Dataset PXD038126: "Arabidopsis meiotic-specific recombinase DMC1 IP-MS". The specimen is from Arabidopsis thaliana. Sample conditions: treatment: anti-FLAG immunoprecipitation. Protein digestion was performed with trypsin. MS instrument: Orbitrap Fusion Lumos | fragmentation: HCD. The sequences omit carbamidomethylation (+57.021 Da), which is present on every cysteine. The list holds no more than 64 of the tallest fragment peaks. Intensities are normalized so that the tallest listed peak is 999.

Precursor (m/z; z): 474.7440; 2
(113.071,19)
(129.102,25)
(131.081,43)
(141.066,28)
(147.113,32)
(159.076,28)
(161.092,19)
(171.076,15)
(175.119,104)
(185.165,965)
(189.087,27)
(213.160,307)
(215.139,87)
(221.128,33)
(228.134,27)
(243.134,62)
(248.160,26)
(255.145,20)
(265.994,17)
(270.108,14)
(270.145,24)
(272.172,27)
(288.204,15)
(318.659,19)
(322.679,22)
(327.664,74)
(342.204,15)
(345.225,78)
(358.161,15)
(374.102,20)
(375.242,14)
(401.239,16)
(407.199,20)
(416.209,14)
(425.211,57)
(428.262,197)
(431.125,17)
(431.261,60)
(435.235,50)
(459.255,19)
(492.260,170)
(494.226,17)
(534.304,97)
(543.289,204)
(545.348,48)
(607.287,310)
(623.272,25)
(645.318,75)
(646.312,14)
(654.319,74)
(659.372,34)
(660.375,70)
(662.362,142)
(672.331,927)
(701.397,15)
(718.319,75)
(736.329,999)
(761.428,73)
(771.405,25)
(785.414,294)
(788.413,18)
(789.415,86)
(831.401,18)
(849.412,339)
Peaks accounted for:
m/z 175.119: y1+
m/z 288.204: y2+
m/z 345.225: y3+
m/z 492.260: y4+
m/z 607.287: y5+
m/z 736.329: y6+
m/z 849.412: y7+
m/z 425.211: y7++
m/z 213.160: b2+
m/z 342.204: b3+
m/z 428.262: y4-CH4SO+
m/z 543.289: y5-CH4SO+
m/z 672.331: y6-CH4SO+
m/z 718.319: y6-H2O+
m/z 785.414: y7-CH4SO+
m/z 831.401: y7-H2O+
m/z 416.209: y7-H2O++
m/z 185.165: a2+
m/z 215.139: int LE-CO
m/z 243.134: int LE
m/z 358.161: int LED
Top candidate: VLEDM[+15.9949]GLR, probability 99%
PTMs: oxidation on M5
Mass error: -1.2 ppm
Bonds covered: 7 of 7
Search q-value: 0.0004
Precursor neutral mass: 947.473 Da
Order taken from the database: none